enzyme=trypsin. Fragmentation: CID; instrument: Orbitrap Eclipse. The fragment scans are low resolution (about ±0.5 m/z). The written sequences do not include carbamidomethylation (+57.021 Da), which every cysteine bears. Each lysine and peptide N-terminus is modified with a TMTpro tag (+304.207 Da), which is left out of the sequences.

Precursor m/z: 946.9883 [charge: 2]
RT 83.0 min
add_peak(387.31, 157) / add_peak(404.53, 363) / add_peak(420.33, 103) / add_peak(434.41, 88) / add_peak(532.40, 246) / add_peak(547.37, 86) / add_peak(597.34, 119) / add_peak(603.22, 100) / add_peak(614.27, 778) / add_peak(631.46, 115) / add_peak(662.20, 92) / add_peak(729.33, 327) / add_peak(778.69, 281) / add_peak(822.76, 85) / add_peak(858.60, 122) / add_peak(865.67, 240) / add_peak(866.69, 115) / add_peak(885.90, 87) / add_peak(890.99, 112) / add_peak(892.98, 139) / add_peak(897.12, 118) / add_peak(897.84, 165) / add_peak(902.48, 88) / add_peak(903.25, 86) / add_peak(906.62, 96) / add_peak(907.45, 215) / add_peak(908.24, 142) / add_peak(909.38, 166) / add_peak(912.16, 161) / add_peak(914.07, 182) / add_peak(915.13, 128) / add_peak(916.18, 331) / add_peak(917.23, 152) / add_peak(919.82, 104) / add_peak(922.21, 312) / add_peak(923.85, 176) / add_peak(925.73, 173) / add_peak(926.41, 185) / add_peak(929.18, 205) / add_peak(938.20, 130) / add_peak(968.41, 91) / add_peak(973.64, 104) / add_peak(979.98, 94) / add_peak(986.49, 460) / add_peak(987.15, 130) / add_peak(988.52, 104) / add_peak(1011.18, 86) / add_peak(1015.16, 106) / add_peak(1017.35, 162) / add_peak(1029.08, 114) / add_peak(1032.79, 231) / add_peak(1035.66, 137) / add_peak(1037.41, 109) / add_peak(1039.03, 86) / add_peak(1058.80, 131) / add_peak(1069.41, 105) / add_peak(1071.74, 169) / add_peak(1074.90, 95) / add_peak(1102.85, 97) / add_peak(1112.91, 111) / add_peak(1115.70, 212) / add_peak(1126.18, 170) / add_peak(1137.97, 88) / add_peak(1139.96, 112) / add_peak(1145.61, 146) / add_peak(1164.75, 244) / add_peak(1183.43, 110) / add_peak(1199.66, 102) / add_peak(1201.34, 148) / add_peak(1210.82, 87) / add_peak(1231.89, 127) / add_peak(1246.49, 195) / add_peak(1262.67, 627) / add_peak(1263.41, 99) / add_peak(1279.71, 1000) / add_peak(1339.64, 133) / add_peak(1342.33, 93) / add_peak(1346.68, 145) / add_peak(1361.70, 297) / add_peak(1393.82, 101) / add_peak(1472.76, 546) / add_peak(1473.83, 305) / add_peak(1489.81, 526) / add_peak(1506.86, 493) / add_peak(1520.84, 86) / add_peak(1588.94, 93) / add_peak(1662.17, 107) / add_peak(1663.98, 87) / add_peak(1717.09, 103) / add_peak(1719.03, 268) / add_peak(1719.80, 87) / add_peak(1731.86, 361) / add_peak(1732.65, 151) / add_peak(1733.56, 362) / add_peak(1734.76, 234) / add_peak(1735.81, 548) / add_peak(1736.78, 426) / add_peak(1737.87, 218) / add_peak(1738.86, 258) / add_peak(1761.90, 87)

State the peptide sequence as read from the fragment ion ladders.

With a charge of 2+, the precursor at m/z 946.9883 amounts to 1891.962 Da as a neutral molecule.

y series, read from the C-terminus, beginning at water plus a proton (19.018):
y? 387.31: +368.29 = a gap (residues unknown)
y? 614.27: +226.96 = a mass that would fit A + R, or L/I + N, or Q + V
y? 729.33: +115.06 = D
y? 858.60: +129.27 = E
y? 986.49: +127.89 = a mass that would fit Q, or A + G
y? 1115.70: +129.21 = E
y? 1262.67: +146.97 = F
y? 1361.70: +99.03 = V
y? 1489.81: +128.11 = Q
From the last y ion to the whole peptide (MH+): 403.16 = V with the terminal +304.21

b series | from N-terminus | start H+ (1.007):
b1 404.53: +403.52 = V with the terminal +304.21
b2 532.40: +127.87 = Q
b3 631.46: +99.06 = V
b4 778.69: +147.23 = F
b? 1035.66: +256.97 = a mass that would fit A + W, or C(+57.02) + P, or E + Q, or R + T
b? 1164.75: +129.09 = E
b? 1279.71: +114.96 = D
b? 1393.82: +114.11 = N
b? 1506.86: +113.04 = L/I
b? 1719.03: +212.17 = a mass that would fit D + P, or L/I + V
The gap from the last b ion to the whole peptide (MH+, less water) is 155.93, which corresponds to R

Reading, N- to C-terminus: VQVFE[gap 127.89]EDNL[gap 212.17]R (unresolved stretches are given as masses). I and L are not distinguished.

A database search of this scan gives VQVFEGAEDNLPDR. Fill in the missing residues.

GA accounts for the 127.89 gap (calc. 128.059).
PD accounts for the 212.17 gap (calc. 212.080).
Total: 1891.960 Da calculated, 1891.962 Da from the precursor.

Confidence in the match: confident, 99%
Assignments: 387.31: y3 | 404.53: b1 | 532.40: b2 | 597.34: y5-NH3 | 614.27: y5 | 631.46: b3 | 729.33: y6 | 778.69: b4 | 858.60: y7 | 938.20: precursor-H2O++ | 986.49: y9 | 1035.66: b7 | 1115.70: y10 | 1164.75: b8 | 1262.67: y11 | 1279.71: b9 | 1361.70: y12 | 1393.82: b10 | 1472.76: y13-NH3 | 1473.83: y13-NH3 13C | 1489.81: y13 | 1506.86: b11 | 1719.03: b13